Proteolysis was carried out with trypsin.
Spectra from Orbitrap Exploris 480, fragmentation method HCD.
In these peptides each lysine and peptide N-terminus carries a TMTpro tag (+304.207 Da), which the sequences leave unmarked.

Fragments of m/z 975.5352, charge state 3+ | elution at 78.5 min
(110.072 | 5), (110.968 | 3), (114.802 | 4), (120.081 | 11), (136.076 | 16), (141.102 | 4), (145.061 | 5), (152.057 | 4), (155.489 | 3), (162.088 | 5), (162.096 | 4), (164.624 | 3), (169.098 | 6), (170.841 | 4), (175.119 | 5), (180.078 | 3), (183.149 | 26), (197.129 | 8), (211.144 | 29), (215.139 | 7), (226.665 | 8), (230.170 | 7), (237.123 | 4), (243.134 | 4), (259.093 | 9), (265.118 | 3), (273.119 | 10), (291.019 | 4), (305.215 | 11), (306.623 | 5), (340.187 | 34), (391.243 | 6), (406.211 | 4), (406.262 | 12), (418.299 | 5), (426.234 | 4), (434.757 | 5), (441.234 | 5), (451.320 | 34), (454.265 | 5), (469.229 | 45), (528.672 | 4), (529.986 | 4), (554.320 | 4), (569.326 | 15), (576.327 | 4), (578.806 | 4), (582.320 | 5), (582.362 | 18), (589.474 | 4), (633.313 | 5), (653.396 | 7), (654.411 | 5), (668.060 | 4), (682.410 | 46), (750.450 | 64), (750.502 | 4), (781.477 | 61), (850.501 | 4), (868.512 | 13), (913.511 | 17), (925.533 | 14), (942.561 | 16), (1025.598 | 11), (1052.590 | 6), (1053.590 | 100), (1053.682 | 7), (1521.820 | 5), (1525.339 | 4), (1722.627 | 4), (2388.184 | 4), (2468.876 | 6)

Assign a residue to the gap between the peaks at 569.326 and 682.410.
The separation is 113.084, consistent with leucine or isoleucine (L/I) at residue mass 113.084.

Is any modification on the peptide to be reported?
Modifications to report: none.

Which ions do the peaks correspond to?
451.32 -> y_1 +K; 582.36 -> y_2 +M; 653.40 -> y_3 +A; 750.45 -> y_4 +P; 913.51 -> y_5 +Y; 406.26 -> b_1 +T; 569.33 -> b_2 +Y; 682.41 -> b_3 +L; 781.48 -> b_4 +V; 868.51 -> b_5 +S; 925.53 -> b_6 +G; 1053.59 -> b_7 +Q; 1521.82 -> b_11; 850.50 -> b_5-H2O; 654.41 -> a_3; 1025.60 -> a_7; 141.10 -> int(PA-CO); 145.06 -> int(SG); 169.10 -> int(PA); 183.15 -> int(PL-CO); 197.13 -> int(IT-H2O); 211.14 -> int(PL); 215.14 -> int(IT); 237.12 -> int(TY-CO); 243.13 -> int(LE); 259.09 -> int(EE); 265.12 -> int(TY); 273.12 -> int(SGQ); 340.19 -> int(PLE); 469.23 -> int(PLEE); 136.08 -> Imm-Y; 305.22 -> intact tag

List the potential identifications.
1. TYLVSGQPLEEIITYYPAMK (0.99)